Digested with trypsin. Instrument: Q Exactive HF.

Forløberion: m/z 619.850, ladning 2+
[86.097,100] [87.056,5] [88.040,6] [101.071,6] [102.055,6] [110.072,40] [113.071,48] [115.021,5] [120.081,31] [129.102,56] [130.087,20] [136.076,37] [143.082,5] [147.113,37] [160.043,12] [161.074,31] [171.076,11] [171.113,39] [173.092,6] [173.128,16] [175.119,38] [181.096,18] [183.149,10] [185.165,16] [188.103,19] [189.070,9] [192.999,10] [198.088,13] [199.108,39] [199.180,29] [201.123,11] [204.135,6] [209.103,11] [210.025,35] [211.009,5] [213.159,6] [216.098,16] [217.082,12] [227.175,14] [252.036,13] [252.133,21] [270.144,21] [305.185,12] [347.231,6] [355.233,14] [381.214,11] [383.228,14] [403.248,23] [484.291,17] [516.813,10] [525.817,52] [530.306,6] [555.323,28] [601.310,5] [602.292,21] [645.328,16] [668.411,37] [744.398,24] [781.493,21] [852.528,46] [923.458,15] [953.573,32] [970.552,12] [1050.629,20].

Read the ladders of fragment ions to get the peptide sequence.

The precursor at m/z 619.850, charge 2+, has a neutral mass of 1237.685 Da.

Stepping through the y ions from the C-terminus, beginning from water plus a proton (19.018):
y1 147.113: +128.095 = K
y3 347.231: +200.118 = a gap, perhaps L/I + S, or T + V
y4 484.291: +137.060 = H
y5 555.323: +71.032 = A
y6 668.411: +113.088 = L/I
y7 781.493: +113.082 = L/I
y8 852.528: +71.035 = A
y9 953.573: +101.045 = T
y10 1050.629: +97.056 = P
Spacing between the final y ion and MH+: 188.06 = a gap, perhaps G + M, or S + T

Reading, N- to C-terminus: [188.06 Da]PTALLAH[200.118 Da]K (unresolved stretches are given as masses). Read L as L or I.

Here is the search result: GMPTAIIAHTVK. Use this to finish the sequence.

- GM: calculated 188.062, observed 188.06
- TV: calculated 200.116, observed 200.118
Calculated mass 1237.685 Da; observed 1237.685 Da.

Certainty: firm
Identified fragments: 86.097 imm(L/I), 129.102 y1-H2O, 525.817 y10++, 852.528 y8, 110.072 imm(H), 147.113 y1, 668.411 y6, 953.573 y9, 161.074 a2, 555.323 y5, 252.133 int. PTA-H2O, 781.493 y7, 270.144 int. PTA, 130.087 y1-NH3, 1050.629 y10, 484.291 y4, 383.228 int. PTAI, 516.813 y10-H2O++, 189.070 b2, 347.231 y3